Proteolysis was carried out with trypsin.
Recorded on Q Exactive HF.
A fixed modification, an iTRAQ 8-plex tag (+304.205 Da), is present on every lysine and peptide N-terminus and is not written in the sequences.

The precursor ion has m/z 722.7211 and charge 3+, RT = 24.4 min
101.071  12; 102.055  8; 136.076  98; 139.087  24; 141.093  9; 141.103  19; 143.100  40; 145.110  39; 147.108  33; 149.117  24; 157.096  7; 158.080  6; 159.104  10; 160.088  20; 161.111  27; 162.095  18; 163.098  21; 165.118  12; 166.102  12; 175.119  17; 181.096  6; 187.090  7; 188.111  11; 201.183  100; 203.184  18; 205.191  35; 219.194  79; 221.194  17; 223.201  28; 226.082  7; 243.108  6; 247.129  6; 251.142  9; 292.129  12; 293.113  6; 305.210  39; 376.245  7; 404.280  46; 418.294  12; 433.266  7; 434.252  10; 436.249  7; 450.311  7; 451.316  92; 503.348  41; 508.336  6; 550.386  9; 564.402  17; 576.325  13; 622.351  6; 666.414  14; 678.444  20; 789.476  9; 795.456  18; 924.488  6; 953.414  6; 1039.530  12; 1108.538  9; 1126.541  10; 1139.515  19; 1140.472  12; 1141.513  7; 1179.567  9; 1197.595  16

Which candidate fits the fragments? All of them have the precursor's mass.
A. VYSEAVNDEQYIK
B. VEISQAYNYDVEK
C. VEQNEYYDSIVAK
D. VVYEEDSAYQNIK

D, sequence VVYEEDSAYQNIK. The b and y ions that match come to 3 for A, 2 for B, 2 for C and 11 for D.

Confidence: 0.99
Interpreted peaks: y1 at 451.32, y2 at 564.40, y3 at 678.44, b1 at 404.28, b2 at 503.35, b3 at 666.41, b4 at 795.46, b5 at 924.49, b6 at 1039.53, b7 at 1126.54, b8 at 1197.60, y4-NH3 at 789.48, b7-H2O at 1108.54, b8-H2O at 1179.57, imm(Q) at 101.07, imm(E) at 102.06, imm(Y) at 136.08, tag ion at 305.21